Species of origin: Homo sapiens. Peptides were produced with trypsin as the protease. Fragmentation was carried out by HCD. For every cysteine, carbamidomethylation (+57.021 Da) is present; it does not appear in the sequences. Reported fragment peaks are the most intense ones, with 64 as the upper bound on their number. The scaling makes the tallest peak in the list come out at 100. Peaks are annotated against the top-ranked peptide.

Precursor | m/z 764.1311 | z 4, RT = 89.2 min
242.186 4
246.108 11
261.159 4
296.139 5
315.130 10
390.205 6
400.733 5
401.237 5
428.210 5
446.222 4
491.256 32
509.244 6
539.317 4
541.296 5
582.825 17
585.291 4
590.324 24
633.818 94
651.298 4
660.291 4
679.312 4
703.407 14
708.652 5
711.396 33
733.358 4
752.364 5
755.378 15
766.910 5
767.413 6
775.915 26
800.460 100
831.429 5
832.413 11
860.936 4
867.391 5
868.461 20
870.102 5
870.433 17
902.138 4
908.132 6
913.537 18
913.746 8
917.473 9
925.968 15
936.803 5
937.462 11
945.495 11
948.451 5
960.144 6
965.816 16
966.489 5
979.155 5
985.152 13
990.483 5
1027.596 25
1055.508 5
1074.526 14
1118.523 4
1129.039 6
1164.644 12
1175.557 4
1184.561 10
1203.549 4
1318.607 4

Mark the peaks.
y3 +SQR	390.205
y4 +T	491.256
y5 +V	590.324
y6 +L	703.407
y7 +P	800.460
y7 2+	400.733
y8 +L	913.537
y9 +N	1027.596
y10 +H	1164.644
y10 2+	582.825
y13 2+ +GSI	711.396
y14 2+ +E	775.915
y16 2+ +GQ	868.461
y17 2+ +D	925.968
y18 2+ +E	990.483
y22 3+	832.413
y23 3+ +L	870.102
y25 3+ +SL	936.803
y26 3+ +S	965.816
b3 +TGS	246.108
b5 +SL	446.222
b9	945.495
b10 +E	1074.526
b12 +ED	1318.607
y14-H2O 2+	766.910
y14-NH3 2+	767.413
y15-NH3 2+	831.429
y21-NH3 2+	1175.557
b4-H2O	315.130
b5-H2O	428.210
b6-H2O	541.296
b12-NH3 2+	651.298
b13-H2O 2+	679.312
b21-H2O 2+	1118.523
int(LK)	242.186
int(SSLL)	401.237

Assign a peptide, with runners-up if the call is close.
TGSSLLKEEEEDGQEGSIHNLPLVTSQR (confident)

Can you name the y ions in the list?
y3, y4, y5, y6, y7, y8, y9, y10, y13, y14, y16, y17, y18, y22, y23, y25 and y26.

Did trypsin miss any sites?
Yes, 1; the enzyme did not cut after K7.

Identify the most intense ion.
Peak at m/z 800.460, assigned y7: the last 7 residues (PLVTSQR), charge 1+.

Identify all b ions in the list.
b3, b5, b9, b10 and b12.